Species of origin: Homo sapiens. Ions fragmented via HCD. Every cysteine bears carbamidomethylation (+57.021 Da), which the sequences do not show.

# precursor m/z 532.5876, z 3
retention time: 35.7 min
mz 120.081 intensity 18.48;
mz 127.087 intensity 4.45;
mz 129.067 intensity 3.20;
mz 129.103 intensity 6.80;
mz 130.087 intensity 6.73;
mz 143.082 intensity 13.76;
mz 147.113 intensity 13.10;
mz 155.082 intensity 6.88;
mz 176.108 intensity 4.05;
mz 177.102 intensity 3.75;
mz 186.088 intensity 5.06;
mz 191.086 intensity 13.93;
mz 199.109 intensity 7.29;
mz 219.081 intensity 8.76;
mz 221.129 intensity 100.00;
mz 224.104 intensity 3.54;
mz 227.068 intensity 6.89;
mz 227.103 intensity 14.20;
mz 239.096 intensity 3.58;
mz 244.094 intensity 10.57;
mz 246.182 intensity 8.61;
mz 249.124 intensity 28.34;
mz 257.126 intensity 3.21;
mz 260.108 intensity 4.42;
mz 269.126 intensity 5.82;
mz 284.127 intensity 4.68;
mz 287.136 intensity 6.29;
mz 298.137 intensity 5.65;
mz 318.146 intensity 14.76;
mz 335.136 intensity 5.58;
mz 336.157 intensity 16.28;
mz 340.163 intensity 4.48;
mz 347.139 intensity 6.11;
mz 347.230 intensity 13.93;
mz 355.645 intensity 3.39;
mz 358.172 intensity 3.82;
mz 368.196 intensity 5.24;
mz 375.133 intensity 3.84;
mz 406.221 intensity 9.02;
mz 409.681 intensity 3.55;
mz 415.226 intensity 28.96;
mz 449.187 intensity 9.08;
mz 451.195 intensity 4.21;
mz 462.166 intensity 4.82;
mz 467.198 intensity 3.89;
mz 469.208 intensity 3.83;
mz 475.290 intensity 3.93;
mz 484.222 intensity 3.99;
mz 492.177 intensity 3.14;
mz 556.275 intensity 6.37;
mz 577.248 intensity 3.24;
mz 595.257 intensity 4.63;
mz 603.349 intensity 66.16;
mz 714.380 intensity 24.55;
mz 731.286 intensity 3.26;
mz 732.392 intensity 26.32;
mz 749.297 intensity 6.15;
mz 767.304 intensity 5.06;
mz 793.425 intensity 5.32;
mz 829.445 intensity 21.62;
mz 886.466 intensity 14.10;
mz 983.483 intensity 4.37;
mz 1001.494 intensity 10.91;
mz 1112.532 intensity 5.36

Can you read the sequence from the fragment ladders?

The precursor ion at m/z 532.5876 carries charge 3+, so its neutral mass is 1594.741 Da.

y series from the C-terminal end, starting value H2O + H+ (19.018):
y1 147.113: +128.095 = K
y2 246.182: +99.069 = V
y3 347.230: +101.048 = T
y4 475.290: +128.060 = Q
y? 603.349: +128.059 = tentatively Q, or A + G, order unknown
y? 732.392: +129.043 = E
y? 829.445: +97.053 = P
y? 886.466: +57.021 = G
y? 1001.494: +115.028 = D
The gap from the last y ion to the whole peptide (MH+) is 594.25, which corresponds to a gap (residues unknown)

b-ion ladder, read starting at the N-terminus, from a single proton (1.007):
b2 249.124: +248.117 = tentatively F + T, order unknown
b3 336.157: +87.033 = S
b4 467.198: +131.041 = M
b5 595.257: +128.059 = Q
b7 767.304: +172.047 = tentatively D + G, order unknown

What the steps support is (248.117 Da)SMQDGPE(128.059 Da)QTVK; they leave the rest open.

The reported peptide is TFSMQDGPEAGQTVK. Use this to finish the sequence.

248.117 = TF (calculated 248.116)
128.059 = AG (calculated 128.059)
The peptide's calculated mass is 1594.730 Da.

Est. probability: 99%
What each peak is:
120.081 → Imm-F
127.087 → internal GP-CO
129.067 → internal AG
129.103 → y1-H2O
130.087 → y1-NH3
147.113 → y1
155.082 → internal GP
186.088 → internal GQ
191.086 → internal SM-CO
199.109 → internal PE-CO
219.081 → internal SM
221.129 → a2
227.103 → internal PE
244.094 → internal QD
246.182 → y2
249.124 → b2
257.126 → internal AGQ
260.108 → internal MQ
269.126 → internal GQT-H2O
284.127 → internal GPE
287.136 → internal GQT
318.146 → b3-H2O
336.157 → b3
347.139 → internal SMQ
347.230 → y3
358.172 → internal AGQT
375.133 → internal MQD
406.221 → y8-H2O++
415.226 → y8++
449.187 → b4-H2O
462.166 → internal SMQD
467.198 → b4
475.290 → y4
556.275 → y11-H2O++
577.248 → b5-H2O
595.257 → b5
603.349 → y6
714.380 → y7-H2O
732.392 → y7
749.297 → b7-H2O
767.304 → b7
829.445 → y8
886.466 → y9
983.483 → y10-H2O
1001.494 → y10
1112.532 → y11-NH3